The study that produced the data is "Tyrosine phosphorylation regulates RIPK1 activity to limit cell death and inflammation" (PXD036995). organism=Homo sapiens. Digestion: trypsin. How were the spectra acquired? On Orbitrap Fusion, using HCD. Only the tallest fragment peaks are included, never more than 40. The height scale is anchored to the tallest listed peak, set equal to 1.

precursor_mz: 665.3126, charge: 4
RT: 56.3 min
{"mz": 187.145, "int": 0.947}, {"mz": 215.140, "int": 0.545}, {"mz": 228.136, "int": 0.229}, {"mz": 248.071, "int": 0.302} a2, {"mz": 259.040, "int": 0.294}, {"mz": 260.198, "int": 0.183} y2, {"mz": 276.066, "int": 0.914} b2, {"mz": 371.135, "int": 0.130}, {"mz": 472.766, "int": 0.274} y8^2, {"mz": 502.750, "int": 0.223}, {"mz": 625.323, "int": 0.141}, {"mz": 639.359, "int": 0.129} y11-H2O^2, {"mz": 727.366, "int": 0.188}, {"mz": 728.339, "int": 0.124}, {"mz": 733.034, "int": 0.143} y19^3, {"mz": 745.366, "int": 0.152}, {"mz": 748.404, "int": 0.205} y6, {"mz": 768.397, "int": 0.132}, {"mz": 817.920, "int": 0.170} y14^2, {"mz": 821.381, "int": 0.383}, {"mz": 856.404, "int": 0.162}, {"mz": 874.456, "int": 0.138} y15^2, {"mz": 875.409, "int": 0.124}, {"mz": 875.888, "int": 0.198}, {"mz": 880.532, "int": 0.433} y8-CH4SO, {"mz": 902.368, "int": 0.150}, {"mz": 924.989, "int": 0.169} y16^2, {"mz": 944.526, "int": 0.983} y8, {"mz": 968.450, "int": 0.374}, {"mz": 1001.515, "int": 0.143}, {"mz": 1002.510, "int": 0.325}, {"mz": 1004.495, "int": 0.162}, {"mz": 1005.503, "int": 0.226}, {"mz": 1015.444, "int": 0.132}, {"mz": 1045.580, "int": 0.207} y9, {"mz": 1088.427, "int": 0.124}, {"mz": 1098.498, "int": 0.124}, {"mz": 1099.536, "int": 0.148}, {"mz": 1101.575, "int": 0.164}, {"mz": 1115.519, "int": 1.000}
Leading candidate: DC(+57.02)WSTC(+57.02)TLSHDIHTPVNM(+15.99)QVLK (90%)
Mods: carbamidomethylation on C2, carbamidomethylation on C6 and oxidation on M18 | Calculated monoisotopic mass: 2657.2036 Da | Mass error: +6.6 ppm | Explained intensity: 38% | Bonds covered: 9 of 21 | Protein match: Zinc finger CCCH-type antiviral protein 1-like (ZC3HAV1L, Q96H79) | Observed mass: 2657.221 Da | Order not fixed by the main ion series: D1-C2, S4-C6, S9-H13, P15-V16, N17-V20, L21-K22